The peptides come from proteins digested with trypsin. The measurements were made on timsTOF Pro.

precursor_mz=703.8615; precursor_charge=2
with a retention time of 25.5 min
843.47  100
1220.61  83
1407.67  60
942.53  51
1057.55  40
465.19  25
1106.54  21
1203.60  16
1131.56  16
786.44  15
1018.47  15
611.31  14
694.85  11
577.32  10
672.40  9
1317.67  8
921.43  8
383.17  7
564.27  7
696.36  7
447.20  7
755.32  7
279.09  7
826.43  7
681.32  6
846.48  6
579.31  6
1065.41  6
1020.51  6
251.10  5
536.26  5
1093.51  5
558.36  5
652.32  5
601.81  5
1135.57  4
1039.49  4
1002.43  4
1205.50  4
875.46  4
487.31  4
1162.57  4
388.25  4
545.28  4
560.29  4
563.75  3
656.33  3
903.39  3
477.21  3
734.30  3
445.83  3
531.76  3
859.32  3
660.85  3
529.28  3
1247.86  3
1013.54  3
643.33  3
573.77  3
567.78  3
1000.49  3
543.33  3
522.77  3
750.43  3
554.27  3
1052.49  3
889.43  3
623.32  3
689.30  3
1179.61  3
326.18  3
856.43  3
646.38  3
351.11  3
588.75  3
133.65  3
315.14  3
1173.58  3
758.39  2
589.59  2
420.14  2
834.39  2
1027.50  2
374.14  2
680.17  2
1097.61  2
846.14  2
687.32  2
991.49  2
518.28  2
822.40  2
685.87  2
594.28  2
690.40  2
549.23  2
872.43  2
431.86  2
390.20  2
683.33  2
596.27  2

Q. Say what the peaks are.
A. 388.25 (y4+), 487.31 (y5+ +V), 558.36 (y6+ +A), 672.40 (y7+ +N), 786.44 (y8+ +N), 843.47 (y9+ +G), 942.53 (y10+ +V), 1057.55 (y11+ +D), 529.28 (y11++), 1220.61 (y12+ +Y), 465.19 (b4+), 564.27 (b5+ +V), 826.43 (y9-NH3+), 1203.60 (y12-NH3+), 601.81 (y12-H2O++), 447.20 (b4-H2O+), 903.39 (b9-NH3+), 1002.43 (b10-NH3+), 536.26 (a5+), 694.85 (precursor-H2O++)

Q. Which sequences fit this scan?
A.
1) SVYDVGNNAVGLAK (almost certain, 99%)

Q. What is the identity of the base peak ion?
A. m/z 843.47, ion y9+, the last 9 residues (GNNAVGLAK), charge 1+.

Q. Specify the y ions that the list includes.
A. y4, y5, y6, y7, y8, y9, y10, y11 and y12.